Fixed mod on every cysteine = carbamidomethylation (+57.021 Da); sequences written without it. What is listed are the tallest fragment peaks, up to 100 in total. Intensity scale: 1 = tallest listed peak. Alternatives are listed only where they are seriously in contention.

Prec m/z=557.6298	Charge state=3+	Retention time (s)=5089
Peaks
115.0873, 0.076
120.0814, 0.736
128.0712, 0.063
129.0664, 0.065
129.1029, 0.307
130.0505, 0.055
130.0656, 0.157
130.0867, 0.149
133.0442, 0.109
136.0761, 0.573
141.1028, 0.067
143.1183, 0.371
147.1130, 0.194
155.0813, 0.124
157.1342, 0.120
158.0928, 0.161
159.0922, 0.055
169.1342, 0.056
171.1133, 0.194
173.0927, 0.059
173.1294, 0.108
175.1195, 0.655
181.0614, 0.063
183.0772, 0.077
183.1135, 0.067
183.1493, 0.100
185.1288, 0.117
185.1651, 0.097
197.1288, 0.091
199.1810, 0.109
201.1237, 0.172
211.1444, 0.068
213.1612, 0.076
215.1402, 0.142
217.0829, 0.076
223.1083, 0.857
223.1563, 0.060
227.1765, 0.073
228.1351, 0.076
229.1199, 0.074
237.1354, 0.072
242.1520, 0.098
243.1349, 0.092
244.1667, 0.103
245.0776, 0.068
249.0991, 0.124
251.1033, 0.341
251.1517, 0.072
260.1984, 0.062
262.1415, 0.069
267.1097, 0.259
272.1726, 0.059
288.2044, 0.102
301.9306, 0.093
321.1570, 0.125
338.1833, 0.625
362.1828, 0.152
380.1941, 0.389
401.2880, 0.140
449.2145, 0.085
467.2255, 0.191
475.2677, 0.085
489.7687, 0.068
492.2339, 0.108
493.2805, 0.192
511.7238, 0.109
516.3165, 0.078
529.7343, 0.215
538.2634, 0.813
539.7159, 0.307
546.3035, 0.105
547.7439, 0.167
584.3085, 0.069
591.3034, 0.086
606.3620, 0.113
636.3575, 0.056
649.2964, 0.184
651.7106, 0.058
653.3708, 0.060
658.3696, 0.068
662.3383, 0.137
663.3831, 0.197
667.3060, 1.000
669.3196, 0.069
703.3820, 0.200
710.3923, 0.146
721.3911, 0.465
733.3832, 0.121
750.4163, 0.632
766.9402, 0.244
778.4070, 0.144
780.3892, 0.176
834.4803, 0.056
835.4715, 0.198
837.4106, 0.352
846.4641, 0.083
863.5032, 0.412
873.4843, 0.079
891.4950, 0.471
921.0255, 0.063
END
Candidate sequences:
* EHLLLDLGLEAEYR, probability 99%
Modifications: none | Formula: C75H119N19O24 | Monoisotopic mass: 1669.8675 Da | Mass error: +0.0 ppm | Share of listed intensity explained: 48% | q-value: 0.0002 | Source protein: Xaa-Pro aminopeptidase 1 (XPNPEP1, Q9NQW7) | Protein positions: 249-262 | Protein's organism: Homo sapiens | Precursor neutral mass: 1669.868 Da
Marked peaks:
136.0761 imm Y
158.0928 y1-NH3
175.1195 y1
199.1810 int LL-CO
201.1237 int LD-CO
215.1402 int LE-CO
223.1563 int HL-CO
227.1765 int LL
229.1199 int LD
243.1349 int LE
249.0991 b2-H2O
251.1517 int HL
267.1097 b2
321.1570 y2-NH3
338.1833 y2
362.1828 b3-H2O
380.1941 b3
449.2145 y3-H2O
467.2255 y3
475.2677 b4-H2O
493.2805 b4
538.2634 y4
606.3620 b5
649.2964 y5-H2O
667.3060 y5
703.3820 b6-H2O
721.3911 b6
780.3892 y6
834.4803 b7
837.4106 y7
863.5032 a8
873.4843 b8-H2O
891.4950 b8
Probably co-isolated: VADNLAIQLAAVTEDK (3+, m/z 557.64): y1 147.1130, b2 171.1133, y2 262.1415, y4 492.2339, b6 584.3085, y5 591.3034, y6 662.3383, y8 846.4641

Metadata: The specimen is from Homo sapiens. Sample conditions: time: 1 h; method: label-free. Digest: trypsin. Which fragmentation method? HCD.